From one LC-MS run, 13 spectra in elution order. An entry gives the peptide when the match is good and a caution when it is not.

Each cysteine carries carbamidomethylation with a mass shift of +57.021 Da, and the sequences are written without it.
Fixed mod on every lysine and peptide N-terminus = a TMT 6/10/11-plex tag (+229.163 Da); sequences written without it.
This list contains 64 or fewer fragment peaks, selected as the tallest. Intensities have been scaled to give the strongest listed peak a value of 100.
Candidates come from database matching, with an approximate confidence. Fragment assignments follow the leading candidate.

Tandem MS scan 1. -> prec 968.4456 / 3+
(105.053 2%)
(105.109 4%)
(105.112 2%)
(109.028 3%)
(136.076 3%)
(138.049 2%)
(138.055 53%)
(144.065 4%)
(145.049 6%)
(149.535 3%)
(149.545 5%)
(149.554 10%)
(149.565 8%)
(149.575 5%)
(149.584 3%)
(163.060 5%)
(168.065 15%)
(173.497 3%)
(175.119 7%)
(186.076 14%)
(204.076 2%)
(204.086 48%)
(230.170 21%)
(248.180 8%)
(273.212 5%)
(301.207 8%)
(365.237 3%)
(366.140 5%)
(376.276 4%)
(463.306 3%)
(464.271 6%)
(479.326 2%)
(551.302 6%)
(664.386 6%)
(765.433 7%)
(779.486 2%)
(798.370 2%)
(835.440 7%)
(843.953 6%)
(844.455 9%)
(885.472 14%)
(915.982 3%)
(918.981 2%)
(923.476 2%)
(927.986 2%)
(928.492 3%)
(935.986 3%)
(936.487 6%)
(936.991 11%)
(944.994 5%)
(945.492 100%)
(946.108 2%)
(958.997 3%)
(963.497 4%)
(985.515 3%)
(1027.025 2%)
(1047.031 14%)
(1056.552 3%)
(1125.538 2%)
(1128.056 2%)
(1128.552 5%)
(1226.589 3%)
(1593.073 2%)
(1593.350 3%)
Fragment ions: [(945.492, "Y1++"), (138.055, "HexNAc fragment oxonium"), (204.086, "HexNAc oxonium"), (230.170, "whole tag"), (168.065, "HexNAc-2H2O oxonium"), (186.076, "HexNAc-H2O oxonium"), (1047.031, "Y2++"), (844.455, "Y0++ isotope"), (301.207, "b1"), (765.433, "b5"), (175.119, "y1"), (551.302, "b3"), (664.386, "b4"), (843.953, "Y0++"), (464.271, "b2"), (273.212, "a1"), (1128.552, "Y3++ isotope"), (366.140, "HexHexNAc oxonium"), (144.065, "HexNAc fragment oxonium"), (928.492, "b6"), (136.076, "Y immonium"), (985.515, "b7"), (1056.552, "b8"), (1128.056, "Y3++")]
Top hit: AYSLTYGAIN[Glycan:HexNAc2Hex5]QTR (0.90)
Mods: an N-glycan of composition HexNAc2Hex5 on N10

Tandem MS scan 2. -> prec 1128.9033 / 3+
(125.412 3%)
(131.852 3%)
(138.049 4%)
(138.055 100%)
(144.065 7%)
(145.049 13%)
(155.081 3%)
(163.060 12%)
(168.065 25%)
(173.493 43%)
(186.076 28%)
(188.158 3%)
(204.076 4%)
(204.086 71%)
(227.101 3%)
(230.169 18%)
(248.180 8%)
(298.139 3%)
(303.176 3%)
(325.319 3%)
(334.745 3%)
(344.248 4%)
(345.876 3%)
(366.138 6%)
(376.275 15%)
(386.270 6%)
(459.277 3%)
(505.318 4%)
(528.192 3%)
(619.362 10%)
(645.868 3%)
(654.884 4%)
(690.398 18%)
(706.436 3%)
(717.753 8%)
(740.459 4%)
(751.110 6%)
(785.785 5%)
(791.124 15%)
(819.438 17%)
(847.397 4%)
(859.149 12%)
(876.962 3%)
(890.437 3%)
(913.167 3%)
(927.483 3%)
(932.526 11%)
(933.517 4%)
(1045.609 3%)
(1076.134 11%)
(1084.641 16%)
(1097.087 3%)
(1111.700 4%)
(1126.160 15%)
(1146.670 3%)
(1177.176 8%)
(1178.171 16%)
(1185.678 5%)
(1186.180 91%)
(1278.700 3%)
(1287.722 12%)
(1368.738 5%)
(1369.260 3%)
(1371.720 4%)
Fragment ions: [(138.055, "HexNAc fragment oxonium"), (1186.180, "Y1++"), (204.086, "HexNAc oxonium"), (186.076, "HexNAc-H2O oxonium"), (168.065, "HexNAc-2H2O oxonium"), (690.398, "y4"), (230.169, "whole tag"), (819.438, "y5"), (1084.641, "Y0++"), (791.124, "Y1+++"), (376.275, "y1"), (1287.722, "Y2++"), (932.526, "y6"), (619.362, "y3"), (144.065, "HexNAc fragment oxonium"), (366.138, "HexHexNAc oxonium"), (386.270, "b1"), (1368.738, "Y3++"), (505.318, "y2"), (1371.720, "y10-NH3"), (1045.609, "y7"), (528.192, "Hex2HexNAc oxonium")]
Top hit: RIPAIN[Glycan:HexNAc2Hex5]QTIIEANEK (0.90)
Mods: an N-glycan of composition HexNAc2Hex5 on N6

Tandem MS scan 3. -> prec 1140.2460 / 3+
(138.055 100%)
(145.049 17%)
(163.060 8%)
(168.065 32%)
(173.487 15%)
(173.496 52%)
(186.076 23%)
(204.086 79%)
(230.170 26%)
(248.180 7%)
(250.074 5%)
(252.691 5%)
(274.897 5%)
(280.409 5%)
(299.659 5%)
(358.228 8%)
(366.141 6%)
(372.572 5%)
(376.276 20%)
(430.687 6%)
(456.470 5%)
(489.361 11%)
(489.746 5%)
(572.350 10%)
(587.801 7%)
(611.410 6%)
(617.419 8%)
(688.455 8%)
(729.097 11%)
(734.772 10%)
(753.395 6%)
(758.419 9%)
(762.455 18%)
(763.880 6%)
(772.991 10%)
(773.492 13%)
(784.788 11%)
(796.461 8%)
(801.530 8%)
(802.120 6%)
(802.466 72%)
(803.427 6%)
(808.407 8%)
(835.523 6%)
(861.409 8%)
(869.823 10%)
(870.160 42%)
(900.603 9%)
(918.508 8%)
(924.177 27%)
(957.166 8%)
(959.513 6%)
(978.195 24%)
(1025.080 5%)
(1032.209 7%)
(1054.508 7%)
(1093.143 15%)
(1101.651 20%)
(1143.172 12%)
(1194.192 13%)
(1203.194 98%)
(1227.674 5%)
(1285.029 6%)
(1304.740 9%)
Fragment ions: [(138.055, "HexNAc fragment oxonium"), (1203.194, "Y1++"), (204.086, "HexNAc oxonium"), (802.466, "Y1+++"), (870.160, "Y2+++"), (168.065, "HexNAc-2H2O oxonium"), (924.177, "Y3+++"), (230.170, "whole tag"), (978.195, "Y4+++"), (186.076, "HexNAc-H2O oxonium"), (1101.651, "Y0++"), (376.276, "y1"), (773.492, "y10++ isotope"), (489.361, "y2"), (734.772, "Y0+++"), (772.991, "y10++"), (900.603, "y6"), (1304.740, "Y2++"), (617.419, "y3"), (801.530, "y5"), (358.228, "b1"), (688.455, "y4"), (1032.209, "Y5+++"), (366.141, "HexHexNAc oxonium")]
Top hit: QAN[Glycan:HexNAc2Hex5]DTAKDVLAQIK (0.90)
Mods: an N-glycan of composition HexNAc2Hex5 on N3

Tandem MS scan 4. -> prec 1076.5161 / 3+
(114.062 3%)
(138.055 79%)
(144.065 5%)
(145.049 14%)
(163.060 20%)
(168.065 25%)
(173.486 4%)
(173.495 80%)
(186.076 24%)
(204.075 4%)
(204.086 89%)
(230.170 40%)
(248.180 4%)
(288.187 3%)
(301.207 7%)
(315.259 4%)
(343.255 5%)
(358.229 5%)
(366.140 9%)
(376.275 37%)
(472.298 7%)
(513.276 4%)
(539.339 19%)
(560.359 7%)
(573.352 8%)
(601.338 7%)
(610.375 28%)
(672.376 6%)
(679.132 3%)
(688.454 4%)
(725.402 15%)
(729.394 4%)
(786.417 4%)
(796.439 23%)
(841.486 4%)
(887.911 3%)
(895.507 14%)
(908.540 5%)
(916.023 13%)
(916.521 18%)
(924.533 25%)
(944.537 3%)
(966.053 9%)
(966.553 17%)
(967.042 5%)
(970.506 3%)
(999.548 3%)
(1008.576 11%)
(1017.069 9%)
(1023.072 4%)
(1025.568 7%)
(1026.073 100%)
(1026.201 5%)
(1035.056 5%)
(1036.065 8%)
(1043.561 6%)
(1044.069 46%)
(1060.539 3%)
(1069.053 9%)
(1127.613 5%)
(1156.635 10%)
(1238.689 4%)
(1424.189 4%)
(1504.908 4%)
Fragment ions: [(1026.073, "Y1++"), (204.086, "HexNAc oxonium"), (138.055, "HexNAc fragment oxonium"), (230.170, "whole tag"), (376.275, "y1"), (610.375, "y3"), (168.065, "HexNAc-2H2O oxonium"), (924.533, "Y0++"), (186.076, "HexNAc-H2O oxonium"), (796.439, "y5"), (539.339, "y2"), (725.402, "y4"), (895.507, "y6"), (366.140, "HexHexNAc oxonium"), (301.207, "b1"), (358.229, "b2"), (1127.613, "Y2++"), (144.065, "HexNAc fragment oxonium"), (1238.689, "b11")]
Top hit: AGPN[Glycan:HexNAc2Hex6]GTLLVADAYK at M+1 (0.90)
Mods: an N-glycan of composition HexNAc2Hex6 on N4

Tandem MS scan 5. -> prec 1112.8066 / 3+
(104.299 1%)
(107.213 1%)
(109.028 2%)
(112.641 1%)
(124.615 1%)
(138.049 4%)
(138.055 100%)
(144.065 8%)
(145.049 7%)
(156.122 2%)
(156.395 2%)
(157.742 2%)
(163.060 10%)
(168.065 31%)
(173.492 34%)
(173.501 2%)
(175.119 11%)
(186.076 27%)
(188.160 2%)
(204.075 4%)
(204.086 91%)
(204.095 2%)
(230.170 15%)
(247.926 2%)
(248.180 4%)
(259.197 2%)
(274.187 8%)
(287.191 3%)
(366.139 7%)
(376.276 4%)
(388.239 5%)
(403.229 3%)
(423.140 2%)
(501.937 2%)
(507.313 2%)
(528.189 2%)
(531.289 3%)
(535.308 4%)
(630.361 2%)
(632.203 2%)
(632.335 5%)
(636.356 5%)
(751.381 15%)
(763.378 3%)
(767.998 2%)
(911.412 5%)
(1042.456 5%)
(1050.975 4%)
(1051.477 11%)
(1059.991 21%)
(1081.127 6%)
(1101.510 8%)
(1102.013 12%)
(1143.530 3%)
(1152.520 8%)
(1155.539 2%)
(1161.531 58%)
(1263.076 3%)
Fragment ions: [(138.055, "HexNAc fragment oxonium"), (204.086, "HexNAc oxonium"), (1161.531, "Y1++"), (168.065, "HexNAc-2H2O oxonium"), (186.076, "HexNAc-H2O oxonium"), (1059.991, "Y0++"), (751.381, "b5"), (230.170, "whole tag"), (175.119, "y1"), (274.187, "y2"), (144.065, "HexNAc fragment oxonium"), (366.139, "HexHexNAc oxonium"), (1042.456, "b7"), (911.412, "b6"), (388.239, "b2"), (636.356, "b4"), (632.335, "y5"), (535.308, "b3"), (403.229, "y3"), (1263.076, "Y2++"), (287.191, "b1"), (763.378, "y6"), (531.289, "y4"), (507.313, "a3"), (1155.539, "b8"), (528.189, "Hex2HexNAc oxonium"), (259.197, "a1")]
Top hit: GTFTDCMLSN[Glycan:HexNAc2Hex5]MTQEVR at M+1 (0.90)
Mods: an N-glycan of composition HexNAc2Hex5 on N10

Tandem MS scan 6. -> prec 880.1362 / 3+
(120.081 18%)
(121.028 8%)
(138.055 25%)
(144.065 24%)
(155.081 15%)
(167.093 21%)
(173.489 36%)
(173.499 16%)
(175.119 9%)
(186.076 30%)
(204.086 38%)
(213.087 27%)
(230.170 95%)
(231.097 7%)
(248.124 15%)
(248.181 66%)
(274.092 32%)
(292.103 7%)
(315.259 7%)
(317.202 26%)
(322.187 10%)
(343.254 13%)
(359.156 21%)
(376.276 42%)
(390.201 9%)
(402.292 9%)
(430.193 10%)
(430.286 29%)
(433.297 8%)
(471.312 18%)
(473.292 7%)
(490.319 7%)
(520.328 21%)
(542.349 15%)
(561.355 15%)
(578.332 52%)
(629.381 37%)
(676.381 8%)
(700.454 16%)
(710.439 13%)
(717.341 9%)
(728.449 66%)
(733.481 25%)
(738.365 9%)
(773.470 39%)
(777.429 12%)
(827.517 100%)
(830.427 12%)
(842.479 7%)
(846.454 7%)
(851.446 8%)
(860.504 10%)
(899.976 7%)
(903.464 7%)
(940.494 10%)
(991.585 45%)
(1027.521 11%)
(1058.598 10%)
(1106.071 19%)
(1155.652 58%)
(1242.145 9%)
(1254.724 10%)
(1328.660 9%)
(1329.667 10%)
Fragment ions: [(827.517, "b6"), (230.170, "whole tag"), (728.449, "b5"), (1155.652, "y10"), (578.332, "y10++"), (991.585, "Y0++"), (376.276, "y1"), (773.470, "y6"), (204.086, "HexNAc oxonium"), (629.381, "b4"), (274.092, "NeuAc-H2O oxonium"), (186.076, "HexNAc-H2O oxonium"), (138.055, "HexNAc fragment oxonium"), (144.065, "HexNAc fragment oxonium"), (520.328, "y3"), (471.312, "b2"), (700.454, "a5"), (542.349, "b3"), (155.081, "internal PG"), (710.439, "b5-H2O"), (343.254, "b1"), (1058.598, "y9"), (860.504, "y7"), (1254.724, "y11"), (433.297, "y2"), (315.259, "a1"), (292.103, "NeuAc oxonium")]
Top hit: LQASVVPPTSPGVSGK plus O-linked sugar of composition HexNAc1Hex1NeuAc1 (+656.228 Da), site not determined (0.90)

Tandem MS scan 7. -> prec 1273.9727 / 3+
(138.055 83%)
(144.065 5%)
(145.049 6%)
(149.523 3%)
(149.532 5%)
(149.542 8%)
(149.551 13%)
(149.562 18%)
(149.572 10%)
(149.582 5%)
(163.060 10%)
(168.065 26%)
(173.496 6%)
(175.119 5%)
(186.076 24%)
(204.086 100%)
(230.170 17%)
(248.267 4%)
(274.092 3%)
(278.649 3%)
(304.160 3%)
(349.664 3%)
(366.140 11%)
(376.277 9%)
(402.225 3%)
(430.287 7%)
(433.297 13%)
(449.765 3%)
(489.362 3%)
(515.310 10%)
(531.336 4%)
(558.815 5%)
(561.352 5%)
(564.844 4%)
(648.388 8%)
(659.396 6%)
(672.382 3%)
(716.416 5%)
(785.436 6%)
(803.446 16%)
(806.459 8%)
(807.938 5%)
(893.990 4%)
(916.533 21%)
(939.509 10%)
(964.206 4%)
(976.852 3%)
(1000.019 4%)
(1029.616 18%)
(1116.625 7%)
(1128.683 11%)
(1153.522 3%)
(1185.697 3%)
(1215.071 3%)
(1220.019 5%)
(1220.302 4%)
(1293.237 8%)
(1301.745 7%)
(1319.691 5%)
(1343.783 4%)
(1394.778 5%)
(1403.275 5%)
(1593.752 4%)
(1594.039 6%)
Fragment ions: [(204.086, "HexNAc oxonium"), (138.055, "HexNAc fragment oxonium"), (168.065, "HexNAc-2H2O oxonium"), (186.076, "HexNAc-H2O oxonium"), (916.533, "b7"), (1029.616, "b8"), (230.170, "whole tag"), (803.446, "b6"), (433.297, "y2"), (366.140, "HexHexNAc oxonium"), (1128.683, "b9"), (376.277, "y1"), (806.459, "y6"), (648.388, "y4"), (1301.745, "Y0++"), (1116.625, "y9"), (430.287, "b2"), (785.436, "b6-H2O"), (659.396, "b4"), (561.352, "y3"), (558.815, "y9++"), (144.065, "HexNAc fragment oxonium"), (716.416, "b5"), (1403.275, "Y1++"), (531.336, "b3"), (1185.697, "b10")]
Top hit: SLTQGSLIVGSLTPVN[Glycan:HexNAc2Hex5]GTSQGK at M+1 (0.90)
Mods: an N-glycan of composition HexNAc2Hex5 on N16

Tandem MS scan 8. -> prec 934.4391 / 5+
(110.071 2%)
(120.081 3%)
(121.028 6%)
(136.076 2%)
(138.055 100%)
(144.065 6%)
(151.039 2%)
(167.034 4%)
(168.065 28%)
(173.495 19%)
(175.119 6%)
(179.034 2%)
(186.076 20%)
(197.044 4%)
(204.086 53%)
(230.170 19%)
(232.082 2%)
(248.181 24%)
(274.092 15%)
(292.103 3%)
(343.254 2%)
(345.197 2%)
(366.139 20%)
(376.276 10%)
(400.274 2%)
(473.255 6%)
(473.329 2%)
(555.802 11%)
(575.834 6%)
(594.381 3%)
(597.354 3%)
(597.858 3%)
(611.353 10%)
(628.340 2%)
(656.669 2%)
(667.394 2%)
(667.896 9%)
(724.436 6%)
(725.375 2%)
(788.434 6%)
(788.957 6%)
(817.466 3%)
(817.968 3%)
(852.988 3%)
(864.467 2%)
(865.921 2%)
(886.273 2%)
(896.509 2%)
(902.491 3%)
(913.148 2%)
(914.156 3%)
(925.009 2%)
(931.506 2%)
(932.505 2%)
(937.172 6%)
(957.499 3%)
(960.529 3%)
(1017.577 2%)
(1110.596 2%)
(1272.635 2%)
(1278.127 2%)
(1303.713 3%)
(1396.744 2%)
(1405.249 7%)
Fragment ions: [(138.055, "HexNAc fragment oxonium"), (204.086, "HexNAc oxonium"), (168.065, "HexNAc-2H2O oxonium"), (366.139, "HexHexNAc oxonium"), (186.076, "HexNAc-H2O oxonium"), (230.170, "whole tag"), (611.353, "b8++"), (667.896, "b9++"), (1405.249, "Y1++"), (724.436, "b10++"), (788.957, "b11++"), (937.172, "Y1+++"), (175.119, "y1"), (575.834, "b7++"), (144.065, "HexNAc fragment oxonium"), (817.968, "b12++ isotope"), (1303.713, "Y0++"), (852.988, "b13++"), (817.466, "b12++"), (960.529, "b15++"), (136.076, "Y immonium"), (896.509, "b14++")]
Top hit: YKGTAGNALLEGASQLVGENR with an N-glycan of about 2061 Da, composition not settled, taking the precursor as the M+1 isotope peak (0.90)

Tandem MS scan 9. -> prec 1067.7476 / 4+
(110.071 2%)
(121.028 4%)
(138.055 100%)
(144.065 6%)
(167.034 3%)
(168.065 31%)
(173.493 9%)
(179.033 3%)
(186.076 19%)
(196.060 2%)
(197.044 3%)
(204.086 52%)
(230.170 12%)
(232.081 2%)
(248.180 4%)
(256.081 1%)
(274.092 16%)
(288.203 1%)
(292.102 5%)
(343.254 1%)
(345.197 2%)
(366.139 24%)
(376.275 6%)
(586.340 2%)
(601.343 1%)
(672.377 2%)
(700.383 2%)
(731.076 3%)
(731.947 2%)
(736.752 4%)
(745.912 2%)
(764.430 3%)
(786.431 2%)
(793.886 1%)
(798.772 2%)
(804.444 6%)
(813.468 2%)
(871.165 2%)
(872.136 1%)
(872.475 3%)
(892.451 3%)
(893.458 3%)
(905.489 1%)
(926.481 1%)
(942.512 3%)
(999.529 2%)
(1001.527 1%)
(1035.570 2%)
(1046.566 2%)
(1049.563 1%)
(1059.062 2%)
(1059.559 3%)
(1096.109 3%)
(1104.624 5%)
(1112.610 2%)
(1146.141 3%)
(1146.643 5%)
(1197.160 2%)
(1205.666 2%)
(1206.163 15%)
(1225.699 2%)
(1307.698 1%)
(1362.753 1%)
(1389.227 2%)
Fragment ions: [(138.055, "HexNAc fragment oxonium"), (204.086, "HexNAc oxonium"), (168.065, "HexNAc-2H2O oxonium"), (366.139, "HexHexNAc oxonium"), (186.076, "HexNAc-H2O oxonium"), (274.092, "NeuAc-H2O oxonium"), (1206.163, "Y1++"), (230.170, "whole tag"), (804.444, "Y1+++"), (376.275, "y1"), (144.065, "HexNAc fragment oxonium"), (1104.624, "Y0++"), (292.102, "NeuAc oxonium"), (736.752, "Y0+++"), (942.512, "b6"), (872.475, "Y2+++ isotope"), (1225.699, "b9"), (1112.610, "b8"), (745.912, "b11++"), (345.197, "b1"), (813.468, "b5"), (700.383, "b4"), (999.529, "b7"), (110.071, "H immonium"), (586.340, "b3"), (872.136, "Y2+++"), (1307.698, "Y2++"), (1362.753, "b10")]
Top hit: DLQNLEGILHQVENK with an N-glycan of about 2060 Da, composition not settled (0.90)

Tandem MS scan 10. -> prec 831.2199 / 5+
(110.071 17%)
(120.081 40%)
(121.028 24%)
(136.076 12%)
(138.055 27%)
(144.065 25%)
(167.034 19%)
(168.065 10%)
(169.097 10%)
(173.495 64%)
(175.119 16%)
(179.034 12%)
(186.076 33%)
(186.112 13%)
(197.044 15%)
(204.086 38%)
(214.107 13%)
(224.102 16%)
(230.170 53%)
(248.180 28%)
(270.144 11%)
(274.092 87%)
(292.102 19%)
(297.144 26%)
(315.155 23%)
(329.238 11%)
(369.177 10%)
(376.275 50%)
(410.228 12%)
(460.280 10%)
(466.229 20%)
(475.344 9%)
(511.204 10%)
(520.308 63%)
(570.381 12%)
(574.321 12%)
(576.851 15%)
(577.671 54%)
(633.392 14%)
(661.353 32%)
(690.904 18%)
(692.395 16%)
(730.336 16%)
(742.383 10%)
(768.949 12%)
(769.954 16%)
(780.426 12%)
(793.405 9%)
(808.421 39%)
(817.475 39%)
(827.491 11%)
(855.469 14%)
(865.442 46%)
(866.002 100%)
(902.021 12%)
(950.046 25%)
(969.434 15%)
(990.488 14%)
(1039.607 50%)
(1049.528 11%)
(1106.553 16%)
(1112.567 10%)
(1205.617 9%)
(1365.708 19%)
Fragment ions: none
Top hit: not identified

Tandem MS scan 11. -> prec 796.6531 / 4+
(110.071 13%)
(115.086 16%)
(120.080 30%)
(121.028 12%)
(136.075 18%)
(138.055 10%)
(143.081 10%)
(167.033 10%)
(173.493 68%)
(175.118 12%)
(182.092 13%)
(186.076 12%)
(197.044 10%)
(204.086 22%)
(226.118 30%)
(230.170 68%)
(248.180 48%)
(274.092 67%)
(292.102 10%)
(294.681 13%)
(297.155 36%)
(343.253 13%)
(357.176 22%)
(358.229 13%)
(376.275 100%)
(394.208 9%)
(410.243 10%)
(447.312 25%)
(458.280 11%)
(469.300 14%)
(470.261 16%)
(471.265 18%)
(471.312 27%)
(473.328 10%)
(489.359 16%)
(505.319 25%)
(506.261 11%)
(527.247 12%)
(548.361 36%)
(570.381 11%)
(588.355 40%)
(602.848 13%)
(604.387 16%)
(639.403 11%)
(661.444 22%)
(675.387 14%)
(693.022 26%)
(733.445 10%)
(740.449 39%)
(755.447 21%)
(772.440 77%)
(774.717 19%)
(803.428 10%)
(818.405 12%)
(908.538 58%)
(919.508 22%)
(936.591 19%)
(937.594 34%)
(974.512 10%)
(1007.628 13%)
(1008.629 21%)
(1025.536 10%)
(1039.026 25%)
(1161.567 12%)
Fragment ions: none
Top hit: unidentified

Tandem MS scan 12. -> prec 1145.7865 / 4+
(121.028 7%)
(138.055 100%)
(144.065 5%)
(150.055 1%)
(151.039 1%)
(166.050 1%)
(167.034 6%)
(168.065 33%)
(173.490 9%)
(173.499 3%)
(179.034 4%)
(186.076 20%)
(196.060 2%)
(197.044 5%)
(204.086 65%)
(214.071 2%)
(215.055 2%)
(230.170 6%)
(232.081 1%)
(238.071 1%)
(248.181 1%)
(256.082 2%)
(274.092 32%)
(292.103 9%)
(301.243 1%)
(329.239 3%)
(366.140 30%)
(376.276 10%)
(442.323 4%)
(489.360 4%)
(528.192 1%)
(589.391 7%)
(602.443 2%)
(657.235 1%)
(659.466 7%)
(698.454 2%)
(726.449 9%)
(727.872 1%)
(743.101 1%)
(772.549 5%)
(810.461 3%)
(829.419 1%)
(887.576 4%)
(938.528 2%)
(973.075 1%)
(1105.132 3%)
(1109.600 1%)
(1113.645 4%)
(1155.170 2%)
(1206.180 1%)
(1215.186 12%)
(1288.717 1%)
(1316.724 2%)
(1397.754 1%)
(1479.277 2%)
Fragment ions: [(138.055, "HexNAc fragment oxonium"), (204.086, "HexNAc oxonium"), (168.065, "HexNAc-2H2O oxonium"), (366.140, "HexHexNAc oxonium"), (186.076, "HexNAc-H2O oxonium"), (1215.186, "Y1++"), (376.276, "y1"), (726.449, "b4"), (659.466, "y4"), (589.391, "b3"), (230.170, "whole tag"), (144.065, "HexNAc fragment oxonium"), (772.549, "y5"), (1113.645, "Y0++"), (489.360, "y2"), (887.576, "y6"), (442.323, "b2"), (329.239, "b1"), (698.454, "a4"), (938.528, "b6"), (1316.724, "Y2++"), (602.443, "y3"), (528.192, "Hex2HexNAc oxonium"), (301.243, "a1"), (1397.754, "Y3++"), (727.872, "b11++")]
Top hit: VIFHPDNSTVDIGLIK with an N-glycan of about 2353 Da, composition not settled, taking the precursor as the M+1 isotope peak (0.90)

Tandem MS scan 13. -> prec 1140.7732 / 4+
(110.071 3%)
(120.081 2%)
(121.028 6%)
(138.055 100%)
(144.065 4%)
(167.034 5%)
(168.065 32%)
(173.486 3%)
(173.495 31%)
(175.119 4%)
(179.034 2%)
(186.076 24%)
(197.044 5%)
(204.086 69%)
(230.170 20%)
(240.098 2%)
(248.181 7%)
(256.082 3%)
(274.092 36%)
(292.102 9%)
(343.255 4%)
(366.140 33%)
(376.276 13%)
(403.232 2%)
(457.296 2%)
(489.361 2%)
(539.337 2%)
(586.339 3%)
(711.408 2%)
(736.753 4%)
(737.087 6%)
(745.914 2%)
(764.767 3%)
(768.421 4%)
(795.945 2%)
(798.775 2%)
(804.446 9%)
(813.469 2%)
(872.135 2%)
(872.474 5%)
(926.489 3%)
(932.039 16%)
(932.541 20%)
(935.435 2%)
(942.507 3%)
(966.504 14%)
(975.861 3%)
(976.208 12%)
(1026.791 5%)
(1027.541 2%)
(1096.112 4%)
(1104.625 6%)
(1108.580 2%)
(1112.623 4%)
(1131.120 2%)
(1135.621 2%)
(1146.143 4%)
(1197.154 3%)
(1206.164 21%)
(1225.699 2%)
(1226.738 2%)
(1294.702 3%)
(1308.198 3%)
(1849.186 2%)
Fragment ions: [(138.055, "HexNAc fragment oxonium"), (204.086, "HexNAc oxonium"), (274.092, "NeuAc-H2O oxonium"), (366.140, "HexHexNAc oxonium"), (168.065, "HexNAc-2H2O oxonium"), (186.076, "HexNAc-H2O oxonium"), (1206.164, "Y1++"), (230.170, "whole tag"), (932.541, "y14++"), (376.276, "y1"), (292.102, "NeuAc oxonium"), (804.446, "Y1+++"), (1104.625, "Y0++"), (737.087, "Y0+++ isotope"), (872.474, "Y2+++ isotope"), (144.065, "HexNAc fragment oxonium"), (1112.623, "b8"), (736.753, "Y0+++"), (942.507, "b6"), (110.071, "H immonium"), (586.339, "b3"), (1225.699, "b9"), (745.914, "b11++"), (872.135, "Y2+++"), (813.469, "b5")]
Top hit: DLQNLEGILHQVENK plus an N-glycan near 2352 Da; its composition is open (0.90)

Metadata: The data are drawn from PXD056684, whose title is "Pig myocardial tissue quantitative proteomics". Sampled organism(s): Sus scrofa domesticus. The study asks how low cumulative doses of doxorubicin affect the myocardium of pigs with pre-existing left ventricular pressure overload from aortic banding. Sixteen pigs were split into control, doxorubicin, banding and banding plus doxorubicin groups, and the heart tissue was analysed by TMT10plex quantitative proteomics, with groups mixed within each multiplex run. Myocardial proteins were digested with trypsin on 30K filters and labelled with TMT10plex. Peptides were separated on a 50 cm C18 nano-column with a 300 min gradient and analysed on an Orbitrap Fusion by DDA with HCD fragmentation. Experimental condition: strain: Large White; material: myocardial tissue. The peptides result from digestion with trypsin. The mass spectrometer used was Orbitrap Fusion, with HCD as the fragmentation method.